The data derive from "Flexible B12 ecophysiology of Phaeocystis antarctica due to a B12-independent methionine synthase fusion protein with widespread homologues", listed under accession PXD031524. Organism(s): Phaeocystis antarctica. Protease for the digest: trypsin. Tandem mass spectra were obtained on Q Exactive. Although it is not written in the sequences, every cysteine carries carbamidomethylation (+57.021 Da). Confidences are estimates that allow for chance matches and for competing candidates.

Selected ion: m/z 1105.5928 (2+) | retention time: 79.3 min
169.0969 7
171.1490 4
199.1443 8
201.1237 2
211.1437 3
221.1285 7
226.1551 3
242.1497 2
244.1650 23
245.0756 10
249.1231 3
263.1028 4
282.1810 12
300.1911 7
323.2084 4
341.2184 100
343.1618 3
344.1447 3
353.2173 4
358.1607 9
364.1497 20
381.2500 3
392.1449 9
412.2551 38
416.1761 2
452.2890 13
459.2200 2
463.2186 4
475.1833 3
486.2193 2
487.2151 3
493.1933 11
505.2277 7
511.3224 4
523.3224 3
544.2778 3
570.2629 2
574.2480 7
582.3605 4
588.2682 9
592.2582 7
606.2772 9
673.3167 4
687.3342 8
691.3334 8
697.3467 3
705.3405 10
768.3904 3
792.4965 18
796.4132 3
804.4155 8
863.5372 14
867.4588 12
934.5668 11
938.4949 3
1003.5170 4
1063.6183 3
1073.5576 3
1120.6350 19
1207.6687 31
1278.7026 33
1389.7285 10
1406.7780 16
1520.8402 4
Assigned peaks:
- 169.0969: internal AP
- 171.1490: a2
- 199.1443: b2
- 201.1237: internal VT
- 211.1437: internal PL
- 221.1285: internal TF-28
- 226.1551: y2-18
- 242.1497: internal LQ
- 244.1650: y2
- 245.0756: internal DE
- 249.1231: internal TF
- 263.1028: internal FD
- 282.1810: b3-18
- 300.1911: b3
- 323.2084: y3-18
- 341.2184: y3
- 353.2173: internal AAPL
- 358.1607: internal DEL
- 364.1497: internal TFD
- 381.2500: internal PLAV
- 392.1449: internal FDE
- 412.2551: y4
- 452.2890: internal PLAVA
- 463.2186: internal VTFD
- 486.2193: internal DELQ
- 493.1933: internal TFDE
- 505.2277: internal FDEL
- 511.3224: y5
- 544.2778: b5-18
- 582.3605: y6
- 673.3167: b6-18
- 691.3334: b6
- 792.4965: y8
- 804.4155: b7
- 863.5372: y9
- 934.5668: y10
- 1003.5170: b9
- 1063.6183: y11
- 1120.6350: y12
- 1207.6687: y13
- 1278.7026: y14
- 1389.7285: y15-17
- 1406.7780: y15
Best candidate: VVTFDELQASGEAAPLAVAPPK
ID confidence: 99%
Modified residues: none
Monoisotopic mass: 2209.1630 Da
Explained intensity: 83%
Bonds covered: 16 of 21
Protein: AMP-dependent synthetase/ligase domain-containing protein (PANT1444_LOCUS4085, A0A7S0HFZ1)
Measured neutral mass: 2209.171 Da
Stretches of unproven order: F4-E6, P15-L16, P21-K22